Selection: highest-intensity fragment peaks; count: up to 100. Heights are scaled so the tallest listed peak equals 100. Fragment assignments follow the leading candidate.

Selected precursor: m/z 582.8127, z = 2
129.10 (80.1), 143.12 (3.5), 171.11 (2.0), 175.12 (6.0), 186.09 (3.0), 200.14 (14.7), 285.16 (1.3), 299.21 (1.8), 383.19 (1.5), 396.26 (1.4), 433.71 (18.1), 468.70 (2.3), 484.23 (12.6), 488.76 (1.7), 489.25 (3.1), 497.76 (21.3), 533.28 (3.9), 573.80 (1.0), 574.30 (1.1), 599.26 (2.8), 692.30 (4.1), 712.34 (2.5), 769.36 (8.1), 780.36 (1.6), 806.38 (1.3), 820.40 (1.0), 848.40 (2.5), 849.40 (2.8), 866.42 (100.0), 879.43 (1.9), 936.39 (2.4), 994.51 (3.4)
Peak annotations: 175.12 (y1 +R) | 484.23 (y4 +GHD) | 599.26 (y5 +D) | 712.34 (y6 +L) | 769.36 (y7 +G) | 866.42 (y8 +P) | 433.71 (y8(2+)) | 994.51 (y9 +K) | 497.76 (y9(2+)) | 533.28 (y10(2+) +A) | 171.11 (b2 +VA) | 299.21 (b3 +K) | 396.26 (b4 +P) | 848.40 (y8-H2O) | 849.40 (y8-NH3) | 488.76 (y9-H2O(2+)) | 489.25 (y9-NH3(2+)) | 143.12 (a2) | 574.30 (precursor-NH3(2+)) | 200.14 (int. AK) | 383.19 (int. PGLD)
Top hit: VAKPGLDGHDR - confident
Formula: C49H81N17O16
Monoisotopic mass: 1163.6047 Da
Precursor mass error: +5.3 ppm
Matched intensity: 68%
Backbone bonds with an ion: 8 of 10
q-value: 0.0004
Observed mass: 1163.611 Da
Residues whose order the peaks leave open: G8-D10

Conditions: The sample was obtained from Desulfofundulus sp. TPOSR. The proteins were cleaved with trypsin. Instrument = Orbitrap Exploris 480; fragmentation = HCD.